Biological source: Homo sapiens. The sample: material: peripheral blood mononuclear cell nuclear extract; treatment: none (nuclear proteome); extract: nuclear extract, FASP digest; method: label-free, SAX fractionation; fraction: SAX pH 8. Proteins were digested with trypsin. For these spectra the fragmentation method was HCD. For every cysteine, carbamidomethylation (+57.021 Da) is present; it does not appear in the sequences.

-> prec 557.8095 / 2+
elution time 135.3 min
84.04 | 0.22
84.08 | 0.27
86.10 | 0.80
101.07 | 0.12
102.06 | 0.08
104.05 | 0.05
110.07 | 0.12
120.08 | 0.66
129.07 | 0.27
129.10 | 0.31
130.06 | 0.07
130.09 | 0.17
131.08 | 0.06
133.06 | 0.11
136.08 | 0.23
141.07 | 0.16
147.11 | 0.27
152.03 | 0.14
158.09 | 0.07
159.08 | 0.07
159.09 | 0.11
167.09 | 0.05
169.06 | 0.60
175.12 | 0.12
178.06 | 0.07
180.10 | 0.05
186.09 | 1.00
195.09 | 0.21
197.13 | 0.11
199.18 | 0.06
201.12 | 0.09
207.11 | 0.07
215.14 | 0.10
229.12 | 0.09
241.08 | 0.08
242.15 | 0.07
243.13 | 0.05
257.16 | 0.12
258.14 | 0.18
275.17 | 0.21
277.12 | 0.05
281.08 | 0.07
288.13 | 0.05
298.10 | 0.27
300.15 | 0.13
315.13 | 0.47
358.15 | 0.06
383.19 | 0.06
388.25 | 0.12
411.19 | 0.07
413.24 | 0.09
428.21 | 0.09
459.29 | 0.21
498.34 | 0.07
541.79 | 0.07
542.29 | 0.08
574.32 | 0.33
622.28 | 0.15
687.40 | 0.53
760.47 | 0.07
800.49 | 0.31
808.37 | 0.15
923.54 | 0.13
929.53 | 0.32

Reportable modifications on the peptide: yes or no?
Modifications to report: none.

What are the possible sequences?
GQEILDALQK (prob. 99%)

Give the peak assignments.
Imm-E-H2O = 84.04; Imm-K-NH3 = 84.08; Imm-L/I = 86.10; Imm-Q = 101.07; Imm-E = 102.06; y1-H2O+ = 129.10; y1-NH3+ = 130.09; y1+ = 147.11; a2+ = 158.09; b2-NH3+ = 169.06; b2+ = 186.09; LD-CO internal = 201.12; EI-CO internal = 215.14; LD internal = 229.12; LQ internal = 242.15; EI internal = 243.13; y2-H2O+ = 257.16; y2-NH3+ = 258.14; y2+ = 275.17; b3-NH3+ = 298.10; LDA internal = 300.15; b3+ = 315.13; y3+ = 388.25; b4-NH3+ = 411.19; ILDA internal = 413.24; b4+ = 428.21; y4+ = 459.29; y5+ = 574.32; y6+ = 687.40; y7+ = 800.49; y8+ = 929.53

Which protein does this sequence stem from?
Nesprin-1 (SYNE1, Q8NF91), residues 3002 to 3011.